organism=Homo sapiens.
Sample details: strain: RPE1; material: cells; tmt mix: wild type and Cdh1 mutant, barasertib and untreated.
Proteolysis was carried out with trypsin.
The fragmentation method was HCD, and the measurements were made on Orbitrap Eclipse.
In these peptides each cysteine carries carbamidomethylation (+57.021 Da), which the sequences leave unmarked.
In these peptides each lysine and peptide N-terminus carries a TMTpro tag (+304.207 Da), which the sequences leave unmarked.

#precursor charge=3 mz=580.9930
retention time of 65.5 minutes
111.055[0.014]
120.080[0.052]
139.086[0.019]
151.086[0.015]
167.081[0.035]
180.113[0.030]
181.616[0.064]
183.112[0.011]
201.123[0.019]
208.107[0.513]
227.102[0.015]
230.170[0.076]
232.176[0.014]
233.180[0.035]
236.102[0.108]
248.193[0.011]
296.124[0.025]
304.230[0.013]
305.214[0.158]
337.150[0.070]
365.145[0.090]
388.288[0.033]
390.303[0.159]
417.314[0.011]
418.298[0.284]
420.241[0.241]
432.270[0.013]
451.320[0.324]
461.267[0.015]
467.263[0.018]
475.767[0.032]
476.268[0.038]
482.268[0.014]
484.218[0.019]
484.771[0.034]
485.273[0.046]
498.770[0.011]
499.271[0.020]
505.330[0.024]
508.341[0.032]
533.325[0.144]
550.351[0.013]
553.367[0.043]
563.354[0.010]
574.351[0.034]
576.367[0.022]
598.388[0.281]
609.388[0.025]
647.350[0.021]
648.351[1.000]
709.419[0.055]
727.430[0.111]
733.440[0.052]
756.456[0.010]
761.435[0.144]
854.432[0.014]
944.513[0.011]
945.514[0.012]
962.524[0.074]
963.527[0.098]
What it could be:
1) DLM(+15.99)VHNIM(+15.99)K	95%
Mods: oxidation on M3 and oxidation on M8 | Chemical formula: C63[13C]14H131N15[15N]4O21S2 | Share of listed intensity explained: 20% | Cleavages seen: 4 of 8 | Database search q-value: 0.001 | Taxon: Homo sapiens | Neutral mass: 1739.957 Da
Peak identities:
tag ion	305.21
b1	420.24
y1	451.32
a2	505.33
b2	533.33
y5-NH3	945.51
y5	962.52